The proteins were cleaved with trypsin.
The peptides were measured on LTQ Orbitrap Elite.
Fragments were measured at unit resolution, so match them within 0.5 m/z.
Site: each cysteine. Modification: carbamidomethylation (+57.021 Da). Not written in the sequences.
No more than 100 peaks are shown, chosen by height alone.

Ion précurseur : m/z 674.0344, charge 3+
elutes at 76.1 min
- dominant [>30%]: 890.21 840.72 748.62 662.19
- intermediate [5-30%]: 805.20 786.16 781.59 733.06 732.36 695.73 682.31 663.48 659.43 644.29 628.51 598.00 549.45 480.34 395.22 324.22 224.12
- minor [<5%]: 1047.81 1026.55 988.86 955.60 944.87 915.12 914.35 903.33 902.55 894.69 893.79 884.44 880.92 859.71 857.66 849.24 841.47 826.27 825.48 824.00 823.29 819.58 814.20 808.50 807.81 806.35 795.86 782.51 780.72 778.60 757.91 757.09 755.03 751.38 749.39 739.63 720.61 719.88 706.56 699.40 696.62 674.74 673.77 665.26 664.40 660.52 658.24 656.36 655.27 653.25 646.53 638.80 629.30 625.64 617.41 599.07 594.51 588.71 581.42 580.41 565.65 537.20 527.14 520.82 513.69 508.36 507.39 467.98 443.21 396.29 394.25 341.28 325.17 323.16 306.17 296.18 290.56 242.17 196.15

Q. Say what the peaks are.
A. 306.17 is y2 +MR | 443.21 is y3 +H | 580.41 is y4 +H | 808.50 is y6 +ID | 955.60 is y7 +F | 1026.55 is y8 +A | 549.45 is y9^2 +A | 748.62 is y13^2 | 805.20 is y14^2 +I | 840.72 is y15^2 +A | 890.21 is y16^2 +V | 242.17 is b2 +QL | 324.22 is b3-NH3 | 395.22 is b4-NH3 | 396.29 is b4-NH3 iso1

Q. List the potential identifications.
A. QLVAIGLEVAAFIDHHMR
Probability correct: 99%

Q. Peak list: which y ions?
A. y2, y3, y4, y6, y7, y8, y9, y13, y14, y15 and y16.

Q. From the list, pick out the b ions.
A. b2.